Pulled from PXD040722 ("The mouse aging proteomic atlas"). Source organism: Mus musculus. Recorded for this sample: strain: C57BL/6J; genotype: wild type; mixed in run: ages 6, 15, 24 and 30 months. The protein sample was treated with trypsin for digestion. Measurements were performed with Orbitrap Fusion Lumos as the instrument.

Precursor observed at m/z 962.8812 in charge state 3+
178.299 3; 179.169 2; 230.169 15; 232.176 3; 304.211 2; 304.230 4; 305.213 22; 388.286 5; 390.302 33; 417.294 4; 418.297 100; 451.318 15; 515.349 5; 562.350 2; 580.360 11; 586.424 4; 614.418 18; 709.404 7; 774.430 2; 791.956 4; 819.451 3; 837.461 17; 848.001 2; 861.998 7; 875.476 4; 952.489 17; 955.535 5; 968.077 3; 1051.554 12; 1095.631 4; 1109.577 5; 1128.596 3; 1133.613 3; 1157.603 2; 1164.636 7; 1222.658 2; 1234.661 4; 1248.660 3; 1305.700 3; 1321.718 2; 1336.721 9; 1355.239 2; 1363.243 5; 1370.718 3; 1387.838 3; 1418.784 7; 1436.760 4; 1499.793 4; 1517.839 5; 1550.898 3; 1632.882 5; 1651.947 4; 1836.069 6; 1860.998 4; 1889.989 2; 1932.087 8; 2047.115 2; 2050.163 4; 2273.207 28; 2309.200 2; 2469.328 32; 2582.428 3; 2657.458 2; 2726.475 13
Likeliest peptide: [+304.2071]-IPVPEDK[+304.2071]YTALVDQEEK[+304.2071]
Reliability: near certain
PTMs: a TMTpro tag on the N-terminus, a TMTpro tag on K7 and a TMTpro tag on K17 | Error: +0.3 ppm | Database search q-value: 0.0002 | Protein match: ATP synthase peripheral stalk subunit d, mitochondrial (Atp5pd, Q9DCX2) | Position in protein: 79-95 | Protein's organism: Mus musculus | Observed mass: 2885.622 Da | Stretches of unproven order: P4-E5
Assigned peaks: 305.213 [whole tag] | 390.302 [a1] | 418.297 [b1] | 451.318 [y1] | 515.349 [b2] | 562.350 [y2-H2O] | 580.360 [y2] | 586.424 [a3] | 614.418 [b3] | 709.404 [y3] | 774.430 [PEDK[+304.2071] internal] | 819.451 [y4-H2O] | 837.461 [y4] | 861.998 [b10^2+] | 952.489 [y5] | 955.535 [b6] | 968.077 [b12^2+] | 1051.554 [y6] | 1128.596 [y14-NH3^2+] | 1164.636 [y7] | 1336.721 [y9] | 1387.838 [b7] | 1499.793 [y10] | 1550.898 [b8] | 1651.947 [b9] | 1836.069 [b11] | 1932.087 [y11] | 2047.115 [y12] | 2050.163 [b13] | 2273.207 [y14] | 2469.328 [y16]